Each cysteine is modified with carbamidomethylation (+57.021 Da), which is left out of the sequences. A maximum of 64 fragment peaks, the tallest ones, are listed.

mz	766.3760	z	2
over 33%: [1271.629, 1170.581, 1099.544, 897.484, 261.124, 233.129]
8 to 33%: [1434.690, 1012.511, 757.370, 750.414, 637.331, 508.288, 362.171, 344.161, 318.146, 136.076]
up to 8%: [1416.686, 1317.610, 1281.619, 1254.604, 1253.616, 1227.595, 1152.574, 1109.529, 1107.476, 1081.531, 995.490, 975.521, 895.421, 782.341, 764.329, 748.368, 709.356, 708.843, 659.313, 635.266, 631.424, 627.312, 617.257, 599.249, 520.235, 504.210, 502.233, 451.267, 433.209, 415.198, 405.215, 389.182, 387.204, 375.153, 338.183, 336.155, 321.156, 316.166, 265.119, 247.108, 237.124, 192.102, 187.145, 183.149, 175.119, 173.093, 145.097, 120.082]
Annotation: 175.119 [y(1)]; 338.183 [y(2)]; 451.267 [y(3)]; 508.288 [y(4)]; 637.331 [y(5)]; 750.414 [y(6)]; 897.484 [y(7)]; 1012.511 [y(8)]; 1099.544 [y(9)]; 1170.581 [y(10)]; 1271.629 [y(11)]; 1434.690 [y(12)]; 261.124 [b(2)]; 362.171 [b(3)]; 433.209 [b(4)]; 520.235 [b(5)]; 635.266 [b(6)]; 782.341 [b(7)]; 895.421 [b(8)]; 321.156 [y(2)-NH3]; 995.490 [y(8)-NH3]; 1081.531 [y(9)-H2O]; 1152.574 [y(10)-H2O]; 1253.616 [y(11)-H2O]; 1254.604 [y(11)-NH3]; 627.312 [y(11)-H2O²⁺]; 1416.686 [y(12)-H2O]; 708.843 [y(12)-H2O²⁺]; 344.161 [b(3)-H2O]; 415.198 [b(4)-H2O]; 502.233 [b(5)-H2O]; 617.257 [b(6)-H2O]; 764.329 [b(7)-H2O]; 233.129 [a(2)]; 405.215 [a(4)]; 757.370 [p-H2O²⁺]; 145.097 [internal-TA-CO]; 173.093 [internal-TA]; 237.124 [internal-YT-CO]; 247.108 [internal-YT-H2O]; 265.119 [internal-YT]; 318.146 [internal-YTA-H2O]; 336.155 [internal-YTA]; 375.153 [internal-TASD]; 120.082 [imm F]; 136.076 [imm Y]
Best hit: PYTASDFIEGIYR (high, 99%)
Modified residues: none; Formula: C71H102N16O22; Calculated monoisotopic mass: 1530.7355 Da; Explained intensity: 94%; Taxon: Homo sapiens; Residues the ladder does not order: none

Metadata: Sampled organism(s): Homo sapiens. Digest: trypsin. These are HCD spectra.